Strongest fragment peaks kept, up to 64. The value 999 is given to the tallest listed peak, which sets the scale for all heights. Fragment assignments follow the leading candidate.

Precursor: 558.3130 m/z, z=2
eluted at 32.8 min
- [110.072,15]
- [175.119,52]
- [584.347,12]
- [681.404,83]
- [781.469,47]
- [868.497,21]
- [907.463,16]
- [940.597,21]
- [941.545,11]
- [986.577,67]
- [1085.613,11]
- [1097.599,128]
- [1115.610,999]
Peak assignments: 175.119 = y1 +R, 986.577 = y9, 781.469 = y7-NH3, 868.497 = y8-NH3, 1115.610 = parent
Possible peptides:
- ETSPVRAISR [possible, 60%]
Measured neutral mass: 1114.611 Da

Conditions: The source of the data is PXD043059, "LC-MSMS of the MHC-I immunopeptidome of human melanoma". The sample was obtained from Homo sapiens. Experimental condition: extract: MHC class I immunoprecipitated peptides. No digest: the peptides were measured without adding a protease. Instrument = orbitrap.